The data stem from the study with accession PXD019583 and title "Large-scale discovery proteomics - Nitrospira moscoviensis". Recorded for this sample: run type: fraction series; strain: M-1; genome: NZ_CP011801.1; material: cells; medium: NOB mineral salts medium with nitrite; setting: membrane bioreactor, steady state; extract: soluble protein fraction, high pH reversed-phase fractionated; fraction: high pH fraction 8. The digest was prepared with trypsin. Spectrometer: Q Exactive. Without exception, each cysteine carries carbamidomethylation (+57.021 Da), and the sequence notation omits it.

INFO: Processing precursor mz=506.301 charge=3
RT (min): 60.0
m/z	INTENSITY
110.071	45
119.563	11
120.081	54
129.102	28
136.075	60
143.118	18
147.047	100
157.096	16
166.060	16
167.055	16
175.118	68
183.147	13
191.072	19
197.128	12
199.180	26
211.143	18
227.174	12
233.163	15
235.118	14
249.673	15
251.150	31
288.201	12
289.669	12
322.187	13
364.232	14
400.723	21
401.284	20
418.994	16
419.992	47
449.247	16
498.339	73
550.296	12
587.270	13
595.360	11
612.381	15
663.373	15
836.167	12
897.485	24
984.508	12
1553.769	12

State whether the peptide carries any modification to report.
No modification to report.

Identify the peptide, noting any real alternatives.
ILIHLNNSNPLLR [confident]

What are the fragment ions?
  175.118 y1
  288.201 y2
  401.284 y3
  498.339 y4
  249.673 y4++
  612.381 y5
  227.174 b2
  595.360 y5-NH3
  550.296 b10-NH3++
  663.373 b12-NH3++
  199.180 a2
  364.232 internal LIH
  110.071 imm H

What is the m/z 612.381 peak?
The peak at m/z 612.381 is y5: the last 5 residues (NPLLR), charge 1+.

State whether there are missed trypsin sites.
No missed sites.

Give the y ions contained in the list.
y1, y2, y3, y4 and y5.

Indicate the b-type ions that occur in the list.
b2.